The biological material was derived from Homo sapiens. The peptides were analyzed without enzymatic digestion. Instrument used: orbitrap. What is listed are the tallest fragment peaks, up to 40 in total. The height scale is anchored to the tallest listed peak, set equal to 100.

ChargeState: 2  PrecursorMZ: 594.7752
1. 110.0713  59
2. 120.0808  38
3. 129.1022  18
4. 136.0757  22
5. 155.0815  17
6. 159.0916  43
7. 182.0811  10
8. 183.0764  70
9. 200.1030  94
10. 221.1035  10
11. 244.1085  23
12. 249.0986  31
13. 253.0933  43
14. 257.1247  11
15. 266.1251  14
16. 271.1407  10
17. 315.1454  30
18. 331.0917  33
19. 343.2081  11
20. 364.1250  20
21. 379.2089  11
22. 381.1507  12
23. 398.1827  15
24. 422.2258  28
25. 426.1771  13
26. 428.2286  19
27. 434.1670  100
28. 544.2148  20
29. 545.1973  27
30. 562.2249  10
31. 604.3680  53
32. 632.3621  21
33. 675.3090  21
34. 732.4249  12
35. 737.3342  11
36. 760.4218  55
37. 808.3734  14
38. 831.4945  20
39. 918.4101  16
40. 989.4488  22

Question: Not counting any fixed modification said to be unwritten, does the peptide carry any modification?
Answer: The answer is no.

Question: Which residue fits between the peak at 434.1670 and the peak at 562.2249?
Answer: Here the gap is 128.0579, a match for glutamine (Q) with its residue mass of 128.0586.

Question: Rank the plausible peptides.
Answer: AQAGWLQHDY
Reliability: 0.99

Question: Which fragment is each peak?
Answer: 182.0811: y1 +Y, 434.1670: y3 +HD, 562.2249: y4 +Q, 675.3090: y5 +L, 918.4101: y7 +GW, 989.4488: y8 +A, 200.1030: b2 +AQ, 271.1407: b3 +A, 544.2148: y4-H2O, 545.1973: y4-NH3, 183.0764: b2-NH3, 244.1085: int. GW, 253.0933: int. HD, 257.1247: int. QAG, 266.1251: int. QH, 315.1454: int. AGW, 379.2089: int. LQH, 381.1507: int. QHD, 428.2286: int. WLQ, 110.0713: imm. H, 136.0757: imm. Y, 159.0916: imm. W

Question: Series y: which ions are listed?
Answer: y1, y3, y4, y5, y7 and y8.

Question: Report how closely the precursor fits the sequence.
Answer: The m/z should be 594.7753 in theory, so the error is -0.1 ppm.

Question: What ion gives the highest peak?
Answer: m/z 434.1670 is identified as y3, representing the last 3 residues (HDY), charge 1+.